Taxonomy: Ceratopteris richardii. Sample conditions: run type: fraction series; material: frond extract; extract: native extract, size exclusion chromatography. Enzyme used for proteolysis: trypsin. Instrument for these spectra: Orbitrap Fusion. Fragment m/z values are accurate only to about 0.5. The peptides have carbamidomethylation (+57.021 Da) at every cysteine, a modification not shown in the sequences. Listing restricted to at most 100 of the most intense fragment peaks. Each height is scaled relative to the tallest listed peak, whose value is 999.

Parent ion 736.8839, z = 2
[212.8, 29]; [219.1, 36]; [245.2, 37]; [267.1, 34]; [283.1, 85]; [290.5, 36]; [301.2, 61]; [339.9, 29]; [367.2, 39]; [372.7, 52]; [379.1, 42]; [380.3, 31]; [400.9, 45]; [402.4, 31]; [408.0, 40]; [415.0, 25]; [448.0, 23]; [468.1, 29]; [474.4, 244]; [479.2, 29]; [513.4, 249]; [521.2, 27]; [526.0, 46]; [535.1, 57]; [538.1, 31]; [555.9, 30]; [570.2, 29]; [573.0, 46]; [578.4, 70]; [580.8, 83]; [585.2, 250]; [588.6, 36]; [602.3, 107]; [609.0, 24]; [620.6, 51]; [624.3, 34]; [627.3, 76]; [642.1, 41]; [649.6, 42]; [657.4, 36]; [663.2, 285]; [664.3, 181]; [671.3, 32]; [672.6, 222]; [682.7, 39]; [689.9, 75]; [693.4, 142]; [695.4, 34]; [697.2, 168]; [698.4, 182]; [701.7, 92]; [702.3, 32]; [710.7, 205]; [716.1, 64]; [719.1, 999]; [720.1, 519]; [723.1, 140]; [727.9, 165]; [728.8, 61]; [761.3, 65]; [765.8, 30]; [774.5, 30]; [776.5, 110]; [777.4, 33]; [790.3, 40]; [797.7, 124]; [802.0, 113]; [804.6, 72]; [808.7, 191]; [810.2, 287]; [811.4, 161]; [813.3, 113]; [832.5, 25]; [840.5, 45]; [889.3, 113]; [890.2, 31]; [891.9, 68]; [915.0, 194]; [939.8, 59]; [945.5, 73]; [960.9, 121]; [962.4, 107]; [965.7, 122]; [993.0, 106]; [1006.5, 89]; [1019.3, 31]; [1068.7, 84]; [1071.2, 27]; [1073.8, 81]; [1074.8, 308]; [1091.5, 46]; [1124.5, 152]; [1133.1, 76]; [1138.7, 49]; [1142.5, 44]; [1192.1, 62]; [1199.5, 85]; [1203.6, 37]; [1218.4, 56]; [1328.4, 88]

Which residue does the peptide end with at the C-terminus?
Lysine (K).

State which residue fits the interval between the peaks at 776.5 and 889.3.
Gap of 112.8 observed, consistent with residue mass 113.1 for leucine or isoleucine (L/I).

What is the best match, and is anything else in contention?
[Acetyl]-SGGGVIALLENADSK (confident)

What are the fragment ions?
{"b4-H2O": 283.1, "b4": 301.2, "b6": 513.4, "y6": 663.2, "y14 2+": 672.6, "b8": 697.2, "precursor-H2O 2+": 727.9, "y7": 776.5, "y7 M+1": 777.4, "b9": 810.2, "y8": 889.3, "y8 M+1": 890.2, "b12": 1124.5}